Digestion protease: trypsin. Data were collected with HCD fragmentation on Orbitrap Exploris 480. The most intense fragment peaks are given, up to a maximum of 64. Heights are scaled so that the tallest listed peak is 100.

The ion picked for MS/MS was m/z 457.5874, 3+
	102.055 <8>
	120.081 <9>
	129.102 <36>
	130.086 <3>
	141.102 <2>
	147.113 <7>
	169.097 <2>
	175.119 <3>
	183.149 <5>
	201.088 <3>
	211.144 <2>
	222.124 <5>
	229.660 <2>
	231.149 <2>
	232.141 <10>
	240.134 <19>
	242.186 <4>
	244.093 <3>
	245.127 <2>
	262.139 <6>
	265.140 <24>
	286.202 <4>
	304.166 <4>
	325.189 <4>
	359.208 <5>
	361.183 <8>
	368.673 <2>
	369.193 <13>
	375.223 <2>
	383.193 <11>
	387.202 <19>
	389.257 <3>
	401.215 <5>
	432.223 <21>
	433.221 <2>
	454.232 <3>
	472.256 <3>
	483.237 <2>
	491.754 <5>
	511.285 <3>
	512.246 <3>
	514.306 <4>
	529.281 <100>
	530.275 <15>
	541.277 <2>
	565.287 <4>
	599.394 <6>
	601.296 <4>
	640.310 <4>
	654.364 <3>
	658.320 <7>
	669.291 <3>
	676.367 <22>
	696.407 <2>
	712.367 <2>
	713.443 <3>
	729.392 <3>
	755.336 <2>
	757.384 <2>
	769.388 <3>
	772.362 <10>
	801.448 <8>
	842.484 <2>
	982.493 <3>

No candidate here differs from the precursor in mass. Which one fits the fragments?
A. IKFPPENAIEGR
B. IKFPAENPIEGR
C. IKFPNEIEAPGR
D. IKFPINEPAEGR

Candidate D, IKFPINEPAEGR.

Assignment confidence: very strong
Marked peaks: 175.119 y1; 232.141 y2; 361.183 y3; 432.223 y4; 529.281 y5; 265.140 y5++; 658.320 y6; 772.362 y7; 982.493 y9; 491.754 y9++; 565.287 y10++; 242.186 b2; 389.257 b3; 599.394 b5; 713.443 b6; 842.484 b7; 512.246 y5-NH3; 640.310 y6-H2O; 755.336 y7-NH3; 483.237 y9-NH3++; 696.407 b6-NH3; 141.102 internal PA-CO; 169.097 internal PA; 183.149 internal PI-CO; 201.088 internal AE; 211.144 internal PI; 244.093 internal NE; 245.127 internal FP; 325.189 internal PIN; 454.232 internal PINE; 472.256 internal FPIN; 102.055 imm E; 120.081 imm F